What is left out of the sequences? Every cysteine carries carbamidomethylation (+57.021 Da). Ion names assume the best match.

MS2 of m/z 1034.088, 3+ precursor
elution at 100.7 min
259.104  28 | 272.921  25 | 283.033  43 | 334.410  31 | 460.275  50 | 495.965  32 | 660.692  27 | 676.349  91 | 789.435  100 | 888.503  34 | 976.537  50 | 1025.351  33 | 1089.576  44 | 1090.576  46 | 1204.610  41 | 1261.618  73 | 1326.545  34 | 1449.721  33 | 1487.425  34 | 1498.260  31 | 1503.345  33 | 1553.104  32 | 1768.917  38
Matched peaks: [(460.275, "y4"), (676.349, "y6 +TD"), (789.435, "y7 +I"), (888.503, "y8 +V"), (1089.576, "y11 +GGS"), (1204.610, "y12 +D"), (1261.618, "y13 +G"), (1090.576, "y11 13C")]
Possible sequences:
* YNNCCSDYADLCDSTGDGGSVITDAEIK [high]
Calculated mass: 3099.2380 Da
Cleavages seen: 7 of 27
Source protein: Uridylate-specific endoribonuclease (ENDOU, A0A671TIF3)
Position in protein: 102-129
Taxon: Sparus aurata
Residues the ladder does not order: Y1-T15, G18-S20, T23-D24, A25-K28

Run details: Source species: Sparus aurata. Sample details: material: liver; trial: net handling; time: 45 days. The sample was digested using trypsin. Mass spectrometer: Q Exactive.